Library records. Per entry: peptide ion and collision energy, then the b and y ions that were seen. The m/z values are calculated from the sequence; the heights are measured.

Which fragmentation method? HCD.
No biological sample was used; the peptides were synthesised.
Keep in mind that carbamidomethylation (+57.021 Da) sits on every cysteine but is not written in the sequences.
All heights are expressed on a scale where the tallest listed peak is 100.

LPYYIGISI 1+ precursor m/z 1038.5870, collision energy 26
707.376: 100 [b(6)];
820.460: 97 [b(7)];
537.271: 92 [b(4)];
650.355: 74 [b(5)];
907.492: 24 [b(8)];
374.207: 17 [b(3)];
925.503: 14 [y(8)];
665.387: 12 [y(6)];
502.324: 10 [y(5)];
211.144: 6 [b(2)];
219.134: 4 [y(2)];
389.239: 2 [y(4)];
828.450: 2 [y(7)]

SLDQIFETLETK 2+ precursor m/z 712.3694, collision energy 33
867.446: 100 [y(7)];
201.123: 52 [b(2)];
980.530: 40 [y(8)];
591.335: 29 [y(5)];
1223.615: 28 [y(10)];
720.377: 27 [y(6)];
444.209: 26 [b(4)];
248.160: 26 [y(2)];
316.150: 26 [b(3)];
377.203: 15 [y(3)];
490.287: 14 [y(4)];
1108.589: 10 [y(9)];
147.113: 9 [y(1)];
557.293: 8 [b(5)]

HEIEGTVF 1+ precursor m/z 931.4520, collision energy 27
766.373: 100 [b(7)];
267.109: 98 [b(2)];
380.193: 84 [b(3)];
509.235: 81 [b(4)];
667.305: 75 [b(6)];
566.257: 28 [b(5)];
665.350: 12 [y(6)];
552.266: 9 [y(5)]

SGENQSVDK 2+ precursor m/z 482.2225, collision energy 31
690.342: 100 [y(6)];
262.140: 70 [y(2)];
448.240: 62 [y(4)];
145.061: 45 [b(2)];
819.384: 41 [y(7)];
876.406: 34 [y(8)];
147.113: 33 [y(1)];
576.299: 25 [y(5)];
361.208: 22 [y(3)];
274.103: 22 [b(3)];
388.146: 12 [b(4)];
516.205: 3 [b(5)];
410.196: 3 [y(7)^2];
345.674: 2 [y(6)^2]

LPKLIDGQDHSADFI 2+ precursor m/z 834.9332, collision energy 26
769.386: 100 [b(14)^2];
695.852: 98 [b(13)^2];
778.391: 65 [y(14)^2];
680.434: 34 [b(6)];
989.432: 34 [y(9)];
729.865: 32 [y(13)^2];
452.323: 31 [b(4)];
1104.459: 25 [y(10)];
1217.543: 22 [y(11)];
339.239: 21 [b(3)];
565.407: 20 [b(5)];
1330.627: 19 [y(12)];
638.338: 18 [b(12)^2];
689.325: 12 [y(6)];
602.820: 10 [b(11)^2];
980.541: 9 [b(9)];
211.144: 9 [b(2)];
1117.600: 8 [b(10)];
1458.722: 7 [y(13)];
279.170: 7 [y(2)];
804.352: 6 [y(7)];
865.514: 4 [b(8)];
394.197: 3 [y(3)];
552.266: 3 [y(5)];
1204.632: 3 [b(11)];
932.411: 2 [y(8)]

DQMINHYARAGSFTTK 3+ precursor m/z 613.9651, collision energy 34
244.093: 100 [b(2)];
676.839: 60 [y(12)^2];
798.901: 53 [y(14)^2];
733.381: 50 [y(13)^2];
147.113: 48 [y(1)];
619.817: 28 [y(11)^2];
248.160: 28 [y(2)];
1101.569: 20 [y(10)];
375.133: 18 [b(3)];
551.288: 15 [y(10)^2];
938.505: 12 [y(9)];
349.208: 9 [y(3)];
672.809: 8 [b(12)^2];
746.344: 7 [b(13)^2];
640.330: 6 [y(6)];
711.367: 5 [y(7)];
1238.628: 5 [y(11)];
796.867: 5 [b(14)^2];
867.468: 4 [y(8)];
469.756: 4 [y(9)^2]